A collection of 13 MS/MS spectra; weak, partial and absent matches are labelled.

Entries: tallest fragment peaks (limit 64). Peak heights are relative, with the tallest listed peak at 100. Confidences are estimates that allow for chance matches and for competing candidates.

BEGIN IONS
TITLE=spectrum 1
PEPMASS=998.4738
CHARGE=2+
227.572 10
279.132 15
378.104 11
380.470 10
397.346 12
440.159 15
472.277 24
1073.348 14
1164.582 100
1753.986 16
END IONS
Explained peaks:
| m/z | ion |
|---|---|
| 1164.582 | y9 |
Assignment: RM[Oxidation]GGSPTEC[Carbamidomethyl]LLQDMRTK, probability 30% or RMGGSPTEC[Carbamidomethyl]LLQDM[Oxidation]RTK, probability 25%
The fragments leave the site open.

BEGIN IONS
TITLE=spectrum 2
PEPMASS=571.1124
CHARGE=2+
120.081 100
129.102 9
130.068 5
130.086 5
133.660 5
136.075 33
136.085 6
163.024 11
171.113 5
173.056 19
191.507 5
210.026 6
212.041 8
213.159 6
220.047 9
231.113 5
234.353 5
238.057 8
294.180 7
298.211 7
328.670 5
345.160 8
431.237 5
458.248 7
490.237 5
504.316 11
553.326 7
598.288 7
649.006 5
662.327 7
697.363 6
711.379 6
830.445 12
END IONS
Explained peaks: none
Assignment: unidentified

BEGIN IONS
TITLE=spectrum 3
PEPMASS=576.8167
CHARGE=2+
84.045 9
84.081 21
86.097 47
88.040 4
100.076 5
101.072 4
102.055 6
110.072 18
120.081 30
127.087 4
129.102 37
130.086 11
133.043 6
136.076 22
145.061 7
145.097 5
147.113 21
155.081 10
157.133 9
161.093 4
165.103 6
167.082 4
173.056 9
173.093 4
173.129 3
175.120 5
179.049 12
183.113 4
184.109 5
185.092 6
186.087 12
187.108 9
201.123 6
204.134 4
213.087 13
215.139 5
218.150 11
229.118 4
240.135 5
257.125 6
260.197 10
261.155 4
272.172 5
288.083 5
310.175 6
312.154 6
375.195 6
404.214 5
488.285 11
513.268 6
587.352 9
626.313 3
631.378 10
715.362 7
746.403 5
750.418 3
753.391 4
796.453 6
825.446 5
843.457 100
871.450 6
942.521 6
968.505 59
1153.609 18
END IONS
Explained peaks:
| m/z | ion |
|---|---|
| 147.113 | y1 |
| 513.268 | y5 |
| 715.362 | y7 |
| 871.450 | y9 |
| 968.505 | y10 |
| 129.102 | y1-H2O |
| 130.086 | y1-NH3 |
| 157.133 | a2 |
| 84.081 | imm K-NH3 |
| 86.097 | imm L/I |
| 88.040 | imm D |
Assignment: AIPGVTTPGPDK, probability 85%
Modified residues: none
Chemical formula: C51H85N13O17
Mass error: +0.2 ppm
Matched intensity: 32%
Source protein: DRBM domain-containing protein (NEMVEDRAFT_v1g212566, A7SHZ6)
Stretches of unproven order: A1-I2, G4-V5, P8-D11

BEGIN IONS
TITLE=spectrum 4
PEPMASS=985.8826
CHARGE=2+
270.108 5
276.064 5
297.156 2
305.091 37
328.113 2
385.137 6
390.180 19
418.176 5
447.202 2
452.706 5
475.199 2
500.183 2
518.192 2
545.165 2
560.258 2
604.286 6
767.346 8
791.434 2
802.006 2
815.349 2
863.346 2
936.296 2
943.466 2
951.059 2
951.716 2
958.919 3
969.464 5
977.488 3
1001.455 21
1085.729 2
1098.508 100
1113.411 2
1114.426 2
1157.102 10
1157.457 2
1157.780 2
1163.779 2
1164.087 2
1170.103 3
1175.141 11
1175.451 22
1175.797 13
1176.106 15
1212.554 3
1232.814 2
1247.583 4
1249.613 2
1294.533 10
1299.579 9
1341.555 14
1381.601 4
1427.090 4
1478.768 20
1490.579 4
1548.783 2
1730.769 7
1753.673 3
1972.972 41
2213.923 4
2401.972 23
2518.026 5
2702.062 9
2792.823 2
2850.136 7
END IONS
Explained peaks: none
Assignment: unassigned

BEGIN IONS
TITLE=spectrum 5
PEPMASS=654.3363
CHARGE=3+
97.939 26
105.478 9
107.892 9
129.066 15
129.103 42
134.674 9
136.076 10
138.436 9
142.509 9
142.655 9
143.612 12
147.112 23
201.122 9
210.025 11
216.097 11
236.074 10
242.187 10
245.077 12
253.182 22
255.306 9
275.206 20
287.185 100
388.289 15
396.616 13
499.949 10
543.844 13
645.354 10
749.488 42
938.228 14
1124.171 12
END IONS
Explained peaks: none
Assignment: no reliable match

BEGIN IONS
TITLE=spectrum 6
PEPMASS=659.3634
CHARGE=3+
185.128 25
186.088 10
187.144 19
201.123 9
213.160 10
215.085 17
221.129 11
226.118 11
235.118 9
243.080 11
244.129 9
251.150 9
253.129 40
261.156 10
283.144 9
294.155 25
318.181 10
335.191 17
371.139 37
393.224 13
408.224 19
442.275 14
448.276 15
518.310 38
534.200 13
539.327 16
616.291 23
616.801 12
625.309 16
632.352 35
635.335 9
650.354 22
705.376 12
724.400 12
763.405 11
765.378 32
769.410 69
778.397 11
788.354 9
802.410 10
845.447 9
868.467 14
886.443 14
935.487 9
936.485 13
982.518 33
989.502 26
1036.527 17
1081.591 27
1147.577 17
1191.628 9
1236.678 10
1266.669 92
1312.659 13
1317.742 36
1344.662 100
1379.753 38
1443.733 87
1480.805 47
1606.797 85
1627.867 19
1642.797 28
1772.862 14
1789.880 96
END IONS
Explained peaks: none
Assignment: no reliable match

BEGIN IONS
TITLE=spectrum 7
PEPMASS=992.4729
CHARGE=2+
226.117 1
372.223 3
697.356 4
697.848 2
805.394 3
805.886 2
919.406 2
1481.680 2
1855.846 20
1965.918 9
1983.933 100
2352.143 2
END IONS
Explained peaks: none
Assignment: no peptide assigned

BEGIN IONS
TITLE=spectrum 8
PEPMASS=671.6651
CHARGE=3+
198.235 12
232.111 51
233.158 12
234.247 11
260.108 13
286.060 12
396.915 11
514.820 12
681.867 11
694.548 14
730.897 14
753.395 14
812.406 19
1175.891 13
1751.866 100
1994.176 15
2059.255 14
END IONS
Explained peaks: none
Assignment: unknown

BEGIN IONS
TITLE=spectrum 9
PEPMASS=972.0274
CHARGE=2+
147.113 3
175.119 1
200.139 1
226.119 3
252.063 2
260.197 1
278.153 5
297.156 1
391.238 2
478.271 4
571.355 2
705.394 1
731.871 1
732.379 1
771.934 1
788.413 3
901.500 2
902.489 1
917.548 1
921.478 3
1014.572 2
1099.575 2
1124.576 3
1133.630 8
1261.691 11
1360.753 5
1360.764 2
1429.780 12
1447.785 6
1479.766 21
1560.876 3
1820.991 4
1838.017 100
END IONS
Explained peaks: none
Assignment: unknown

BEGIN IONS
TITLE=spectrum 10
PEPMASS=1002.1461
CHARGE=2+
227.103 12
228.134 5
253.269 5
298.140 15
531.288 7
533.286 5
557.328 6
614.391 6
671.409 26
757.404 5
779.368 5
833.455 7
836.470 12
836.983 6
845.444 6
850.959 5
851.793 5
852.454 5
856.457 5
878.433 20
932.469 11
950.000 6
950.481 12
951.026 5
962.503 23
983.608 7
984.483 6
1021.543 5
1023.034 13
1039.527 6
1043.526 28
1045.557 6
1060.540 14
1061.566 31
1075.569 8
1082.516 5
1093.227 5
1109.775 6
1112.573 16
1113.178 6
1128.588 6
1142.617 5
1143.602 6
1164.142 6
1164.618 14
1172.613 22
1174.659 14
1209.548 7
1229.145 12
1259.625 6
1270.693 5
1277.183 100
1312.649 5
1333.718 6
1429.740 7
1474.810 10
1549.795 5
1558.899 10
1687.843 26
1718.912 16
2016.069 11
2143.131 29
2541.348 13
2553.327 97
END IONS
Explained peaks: none
Assignment: unknown

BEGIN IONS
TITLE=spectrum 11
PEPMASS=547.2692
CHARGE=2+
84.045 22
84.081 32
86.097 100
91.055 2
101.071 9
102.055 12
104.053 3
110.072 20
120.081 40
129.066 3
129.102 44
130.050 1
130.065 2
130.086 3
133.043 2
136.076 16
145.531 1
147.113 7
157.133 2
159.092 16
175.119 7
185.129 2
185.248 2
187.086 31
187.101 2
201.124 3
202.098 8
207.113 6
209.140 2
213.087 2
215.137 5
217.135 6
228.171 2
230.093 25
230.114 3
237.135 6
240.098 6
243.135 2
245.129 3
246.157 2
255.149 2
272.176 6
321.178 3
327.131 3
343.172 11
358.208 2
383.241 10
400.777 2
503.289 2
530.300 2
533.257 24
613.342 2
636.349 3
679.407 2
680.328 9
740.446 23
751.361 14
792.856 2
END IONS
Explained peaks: none
Assignment: unidentified

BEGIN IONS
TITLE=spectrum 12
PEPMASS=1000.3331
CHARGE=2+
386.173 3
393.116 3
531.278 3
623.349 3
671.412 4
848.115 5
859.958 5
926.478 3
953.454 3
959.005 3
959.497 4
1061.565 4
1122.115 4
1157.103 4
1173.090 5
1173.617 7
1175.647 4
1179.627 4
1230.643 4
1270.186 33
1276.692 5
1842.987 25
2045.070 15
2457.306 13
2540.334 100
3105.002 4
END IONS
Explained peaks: none
Assignment: no peptide assigned

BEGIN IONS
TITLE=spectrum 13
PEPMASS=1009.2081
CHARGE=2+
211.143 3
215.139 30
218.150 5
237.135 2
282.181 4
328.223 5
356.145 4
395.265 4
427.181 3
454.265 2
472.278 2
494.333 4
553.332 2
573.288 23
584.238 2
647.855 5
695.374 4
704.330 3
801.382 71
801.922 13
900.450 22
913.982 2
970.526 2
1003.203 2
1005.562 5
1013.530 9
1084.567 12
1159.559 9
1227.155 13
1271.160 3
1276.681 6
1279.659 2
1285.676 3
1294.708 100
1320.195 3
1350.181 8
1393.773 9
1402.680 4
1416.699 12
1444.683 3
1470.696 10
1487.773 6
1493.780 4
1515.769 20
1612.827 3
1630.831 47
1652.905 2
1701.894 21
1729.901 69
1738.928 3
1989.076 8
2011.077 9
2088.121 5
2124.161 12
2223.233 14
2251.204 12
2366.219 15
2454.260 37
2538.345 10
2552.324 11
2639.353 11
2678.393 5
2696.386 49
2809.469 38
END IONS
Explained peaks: none
Assignment: not identified

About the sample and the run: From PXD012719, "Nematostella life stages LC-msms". The sample material stems from Nematostella vectensis. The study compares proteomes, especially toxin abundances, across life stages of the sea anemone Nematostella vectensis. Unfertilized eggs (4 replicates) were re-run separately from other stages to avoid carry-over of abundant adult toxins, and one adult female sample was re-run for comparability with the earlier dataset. The protease here was trypsin. The instrument used was Q Exactive. Where isotope peaks gave a fragment's charge, it was converted to its singly charged m/z.